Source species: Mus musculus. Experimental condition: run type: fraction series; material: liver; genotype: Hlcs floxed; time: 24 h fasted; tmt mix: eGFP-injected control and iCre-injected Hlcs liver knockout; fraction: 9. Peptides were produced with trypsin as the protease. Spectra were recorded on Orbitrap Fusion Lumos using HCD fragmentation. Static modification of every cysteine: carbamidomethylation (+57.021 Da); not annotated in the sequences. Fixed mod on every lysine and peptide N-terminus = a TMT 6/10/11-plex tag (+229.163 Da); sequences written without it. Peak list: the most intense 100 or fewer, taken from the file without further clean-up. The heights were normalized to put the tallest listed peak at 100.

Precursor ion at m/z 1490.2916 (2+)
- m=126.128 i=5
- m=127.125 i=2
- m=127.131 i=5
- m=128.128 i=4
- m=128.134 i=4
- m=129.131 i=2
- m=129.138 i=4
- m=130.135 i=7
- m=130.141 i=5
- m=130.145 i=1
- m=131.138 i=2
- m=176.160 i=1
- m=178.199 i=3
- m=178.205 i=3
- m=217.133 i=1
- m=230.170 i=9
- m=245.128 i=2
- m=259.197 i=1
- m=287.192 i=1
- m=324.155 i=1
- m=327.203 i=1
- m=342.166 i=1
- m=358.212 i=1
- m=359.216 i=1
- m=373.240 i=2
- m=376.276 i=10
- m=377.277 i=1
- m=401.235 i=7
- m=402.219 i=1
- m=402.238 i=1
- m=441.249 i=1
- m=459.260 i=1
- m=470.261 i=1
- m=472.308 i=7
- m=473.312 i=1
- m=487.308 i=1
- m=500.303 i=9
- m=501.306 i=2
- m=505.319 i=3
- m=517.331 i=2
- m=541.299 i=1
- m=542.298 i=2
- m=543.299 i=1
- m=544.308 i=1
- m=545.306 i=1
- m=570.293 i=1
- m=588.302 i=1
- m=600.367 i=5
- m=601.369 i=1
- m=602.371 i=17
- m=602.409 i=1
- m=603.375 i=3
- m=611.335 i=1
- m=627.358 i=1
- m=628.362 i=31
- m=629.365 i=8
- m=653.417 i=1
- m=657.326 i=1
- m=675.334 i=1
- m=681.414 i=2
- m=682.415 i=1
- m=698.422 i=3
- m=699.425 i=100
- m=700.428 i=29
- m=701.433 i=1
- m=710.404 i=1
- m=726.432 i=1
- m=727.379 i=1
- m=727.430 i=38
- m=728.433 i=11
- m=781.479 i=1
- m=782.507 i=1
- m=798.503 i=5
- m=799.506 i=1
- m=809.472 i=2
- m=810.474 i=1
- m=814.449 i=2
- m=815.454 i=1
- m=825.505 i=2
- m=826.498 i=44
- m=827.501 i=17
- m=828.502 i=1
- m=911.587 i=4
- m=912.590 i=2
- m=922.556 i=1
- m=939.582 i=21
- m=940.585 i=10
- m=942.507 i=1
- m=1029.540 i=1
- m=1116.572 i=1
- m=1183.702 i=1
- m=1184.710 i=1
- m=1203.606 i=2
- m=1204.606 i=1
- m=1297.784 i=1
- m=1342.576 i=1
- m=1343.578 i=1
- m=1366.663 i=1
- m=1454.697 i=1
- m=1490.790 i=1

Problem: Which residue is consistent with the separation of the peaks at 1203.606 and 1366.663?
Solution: Subtraction gives 163.057, which matches the residue mass of tyrosine (Y) (163.063).

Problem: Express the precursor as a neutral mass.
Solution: 2978.569 Da = 2 × (m/z − 1.00728).

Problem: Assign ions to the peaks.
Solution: 376.276 = y_1 +K, 505.319 = y_2 +E, 602.371 = y_3 +P, 699.425 = y_4 +P, 814.449 = y_5 +D, 942.507 = y_6 +Q, 1029.540 = y_7 +S, 1116.572 = y_8 +S, 1203.606 = y_9 +S, 1366.663 = y_10 +Y, 287.192 = b_1 +G, 401.235 = b_2 +N, 500.303 = b_3 +V, 628.362 = b_4 +Q, 727.430 = b_5 +V, 826.498 = b_6 +V, 939.582 = b_7 +I, 1183.702 = b_9 +PF, 487.308 = y_2-H2O, 681.414 = y_4-H2O, 611.335 = b_4-NH3, 710.404 = b_5-NH3, 809.472 = b_6-NH3, 922.556 = b_7-NH3, 259.197 = a_1, 373.240 = a_2, 472.308 = a_3, 600.367 = a_4, 798.503 = a_6, 911.587 = a_7, 217.133 = PF-CO internal, 245.128 = PF internal, 324.155 = PPE internal, 327.203 = VQV internal, 358.212 = IPF internal, 441.249 = NVQV internal, 459.260 = PFLT internal, 588.302 = PFLTE internal, 675.334 = PFLTES internal, 230.170 = tag ion, 126.128 = tag reporter, 127.125 = tag reporter, 127.131 = tag reporter, 128.128 = tag reporter, 128.134 = tag reporter, 129.131 = tag reporter, 129.138 = tag reporter, 130.135 = tag reporter, 130.141 = tag reporter, 130.145 = tag reporter, 131.138 = tag reporter, 359.216 = IPF internal isotope, 377.277 = y_1 isotope, 402.238 = b_2 isotope, 473.312 = a_3 isotope, 501.306 = b_3 isotope, 601.369 = a_4 isotope, 603.375 = y_3 isotope, 629.365 = b_4 isotope, 682.415 = y_4-H2O isotope, 700.428 = y_4 isotope, 701.433 = y_4 2nd isotope, 728.433 = b_5 isotope, 799.506 = a_6 isotope, 810.474 = b_6-NH3 isotope, 815.454 = y_5 isotope, 827.501 = b_6 isotope, 828.502 = b_6 2nd isotope, 912.590 = a_7 isotope, 940.585 = b_7 isotope, 1184.710 = b_9 isotope, 1204.606 = y_9 isotope

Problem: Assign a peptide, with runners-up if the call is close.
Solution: GNVQVVIPFLTESYSSSQDPPEK (high, 99%)

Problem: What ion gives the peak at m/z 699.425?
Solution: Peak m/z 699.425 -> y_4: the last 4 residues (PPEK), charge 1+.